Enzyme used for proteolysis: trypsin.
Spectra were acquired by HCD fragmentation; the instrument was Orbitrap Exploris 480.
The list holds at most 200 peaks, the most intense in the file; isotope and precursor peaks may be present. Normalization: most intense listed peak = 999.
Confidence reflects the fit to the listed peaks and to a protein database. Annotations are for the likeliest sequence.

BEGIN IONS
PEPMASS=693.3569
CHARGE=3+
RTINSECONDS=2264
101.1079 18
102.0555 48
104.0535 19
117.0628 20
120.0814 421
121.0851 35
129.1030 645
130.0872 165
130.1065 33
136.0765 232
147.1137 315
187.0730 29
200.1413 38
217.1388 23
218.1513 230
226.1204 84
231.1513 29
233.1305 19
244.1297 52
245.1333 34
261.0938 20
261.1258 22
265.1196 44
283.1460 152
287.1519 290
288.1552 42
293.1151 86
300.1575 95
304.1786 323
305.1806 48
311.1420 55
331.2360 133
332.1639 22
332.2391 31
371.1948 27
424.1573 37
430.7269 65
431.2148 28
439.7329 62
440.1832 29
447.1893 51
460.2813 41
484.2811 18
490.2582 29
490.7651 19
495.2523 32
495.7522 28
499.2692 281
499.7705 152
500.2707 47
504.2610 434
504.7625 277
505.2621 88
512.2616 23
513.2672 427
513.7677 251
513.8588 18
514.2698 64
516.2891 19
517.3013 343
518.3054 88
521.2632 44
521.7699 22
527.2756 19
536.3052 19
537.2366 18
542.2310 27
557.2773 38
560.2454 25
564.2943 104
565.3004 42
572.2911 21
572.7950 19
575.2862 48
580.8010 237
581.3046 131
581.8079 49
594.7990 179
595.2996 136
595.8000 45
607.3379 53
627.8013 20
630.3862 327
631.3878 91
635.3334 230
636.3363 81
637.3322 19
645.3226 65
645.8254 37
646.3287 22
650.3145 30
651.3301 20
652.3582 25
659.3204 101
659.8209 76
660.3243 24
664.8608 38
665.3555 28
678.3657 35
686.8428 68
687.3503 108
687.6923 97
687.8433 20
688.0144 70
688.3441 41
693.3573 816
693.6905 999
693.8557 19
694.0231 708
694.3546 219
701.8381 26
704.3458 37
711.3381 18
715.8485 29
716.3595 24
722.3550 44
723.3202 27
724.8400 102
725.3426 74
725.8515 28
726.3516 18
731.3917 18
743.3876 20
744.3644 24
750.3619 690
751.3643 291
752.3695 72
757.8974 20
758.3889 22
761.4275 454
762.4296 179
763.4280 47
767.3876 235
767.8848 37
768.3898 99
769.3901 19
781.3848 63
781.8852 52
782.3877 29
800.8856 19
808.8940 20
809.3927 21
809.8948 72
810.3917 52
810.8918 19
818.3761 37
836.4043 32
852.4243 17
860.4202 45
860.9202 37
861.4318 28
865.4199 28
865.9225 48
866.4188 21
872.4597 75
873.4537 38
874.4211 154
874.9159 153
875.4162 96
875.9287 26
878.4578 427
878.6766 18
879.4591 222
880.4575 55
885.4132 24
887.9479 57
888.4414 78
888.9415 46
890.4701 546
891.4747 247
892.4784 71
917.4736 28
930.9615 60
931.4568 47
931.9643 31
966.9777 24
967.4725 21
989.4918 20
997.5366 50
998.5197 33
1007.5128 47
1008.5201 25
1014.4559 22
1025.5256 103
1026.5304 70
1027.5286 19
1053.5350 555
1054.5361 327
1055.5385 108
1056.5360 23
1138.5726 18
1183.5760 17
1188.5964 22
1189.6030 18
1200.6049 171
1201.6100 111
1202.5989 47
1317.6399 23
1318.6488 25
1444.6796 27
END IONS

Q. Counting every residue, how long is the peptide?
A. 17 residues long.

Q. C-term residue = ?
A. That is lysine (K).

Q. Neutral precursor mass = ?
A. 2077.049 Da, from (m/z − 1.00728) × 3.

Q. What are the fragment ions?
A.
147.11,y1+ +K
218.15,y2+ +A
331.24,y3+ +L
460.28,y4+ +E
517.30,y5+ +G
630.39,y6+ +L
761.43,y7+ +M
890.47,y8+ +E
1053.54,y9+ +Y
527.28,y9++
1200.60,y10+ +F
887.95,y15++
304.18,b2+ +FR
564.29,b4+ +PY
635.33,b5+ +A
750.36,b6+ +D
878.46,b7+ +K
439.73,b7++
1025.53,b8+ +F
513.27,b8++
1188.60,b9+ +Y
594.80,b9++
1317.64,b10+ +E
659.32,b10++
724.84,b11++ +M
781.38,b12++ +L
809.89,b13++ +G
874.42,b14++ +E
930.96,b15++ +L
129.10,y1-H2O+
130.09,y1-NH3+
200.14,y2-H2O+
872.46,y8-H2O+
1183.58,y10-NH3+
287.15,b2-NH3+
430.73,b7-H2O++
431.21,b7-NH3++
1007.51,b8-H2O+
504.26,b8-H2O++
650.31,b10-H2O++
800.89,b13-H2O++
536.31,a4+
607.34,a5+
997.54,a8+
687.35,precursor-H2O+++
693.36,precursor+++
187.07,internal AD
217.14,internal ML-CO
233.13,internal PY-CO
244.13,internal DK
245.13,internal ML
261.09,internal EM
261.13,internal PY
265.12,internal YE-CO
283.15,internal FY-CO
293.12,internal YE
300.16,internal LGE
311.14,internal FY
332.16,internal PYA
371.19,internal GELA
424.16,internal YEM
440.18,internal FYE
447.19,internal PYAD
575.29,internal PYADK
722.36,internal PYADKF
101.11,imm. K
102.06,imm. E
104.05,imm. M
120.08,imm. F
136.08,imm. Y
121.09,imm. F iso1
130.11,y1-H2O+ iso1
288.16,b2-NH3+ iso1
305.18,b2+ iso1
332.24,y3+ iso1
504.76,b8-H2O++ iso1
505.26,b8-H2O++ iso2
513.77,b8++ iso1
514.27,b8++ iso2
518.31,y5+ iso1
565.30,b4+ iso1
595.30,b9++ iso1
595.80,b9++ iso2
631.39,y6+ iso1
636.34,b5+ iso1
659.82,b10++ iso1
660.32,b10++ iso2
693.69,precursor+++ iso1
694.02,precursor+++ iso2
694.35,precursor+++ iso3
725.34,b11++ iso1
751.36,b6+ iso1
752.37,b6+ iso2
762.43,y7+ iso1
763.43,y7+ iso2
781.89,b12++ iso1
782.39,b12++ iso2
810.39,b13++ iso1
810.89,b13++ iso2
874.92,b14++ iso1
875.42,b14++ iso2
879.46,b7+ iso1
880.46,b7+ iso2
891.47,y8+ iso1
892.48,y8+ iso2
931.46,b15++ iso1
931.96,b15++ iso2
1008.52,b8-H2O+ iso1
1026.53,b8+ iso1
1027.53,b8+ iso2
1054.54,y9+ iso1
1055.54,y9+ iso2
1056.54,y9+ iso3
1189.60,b9+ iso1
1201.61,y10+ iso1
1318.65,b10+ iso1

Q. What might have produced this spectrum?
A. FRPYADKFYEMLGELAK
Assignment confidence: 99%

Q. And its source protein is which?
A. ATP synthase gamma chain (atpG, A0A4P6HS73, Solidesulfovibrio carbinolicus), residues 42 to 58.